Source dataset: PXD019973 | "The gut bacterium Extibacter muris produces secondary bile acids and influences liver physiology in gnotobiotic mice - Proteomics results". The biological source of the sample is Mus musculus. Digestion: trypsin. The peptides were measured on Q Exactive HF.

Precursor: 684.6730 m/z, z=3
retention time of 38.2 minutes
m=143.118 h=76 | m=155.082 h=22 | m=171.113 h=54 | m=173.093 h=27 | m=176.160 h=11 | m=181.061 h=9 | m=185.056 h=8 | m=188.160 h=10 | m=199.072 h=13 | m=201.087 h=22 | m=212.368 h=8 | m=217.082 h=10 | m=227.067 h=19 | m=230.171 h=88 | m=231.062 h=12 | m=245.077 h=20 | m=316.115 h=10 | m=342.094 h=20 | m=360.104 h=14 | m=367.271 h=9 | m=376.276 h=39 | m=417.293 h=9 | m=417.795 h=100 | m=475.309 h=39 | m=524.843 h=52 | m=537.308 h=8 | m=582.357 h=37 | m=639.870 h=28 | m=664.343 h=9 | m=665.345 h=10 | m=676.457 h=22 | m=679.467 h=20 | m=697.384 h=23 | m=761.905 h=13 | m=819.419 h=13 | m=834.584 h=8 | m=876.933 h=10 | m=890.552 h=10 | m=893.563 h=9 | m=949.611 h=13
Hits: {"VAEDDEDDDVDTK(tmt)K(tmt)": "confident, 99%"}
Modified residues: a TMT 6/10/11-plex tag on K13 and a TMT 6/10/11-plex tag on K14; Calculated mass: 2050.9948 Da; Explained intensity: 82%; Bonds covered: 12 of 13; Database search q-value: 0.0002; Neutral mass: 2050.997 Da; Order taken from the database: V1-A2
Fragment assignments: 376.276 y1, 367.271 y2^2, 834.584 y3, 417.795 y3^2, 949.611 y4, 475.309 y4^2, 524.843 y5^2, 582.357 y6^2, 639.870 y7^2, 697.384 y8^2, 761.905 y9^2, 819.419 y10^2, 876.933 y11^2, 171.113 b2, 143.118 a2, 173.093 AE-28 internal, 199.072 DT-18 internal, 201.087 AE internal, 217.082 DT internal, 227.067 ED-18 internal, 231.062 DD internal, 245.077 ED internal, 316.115 AED internal, 342.094 EDD-18 internal, 360.104 EDD internal, 230.171 cleaved tag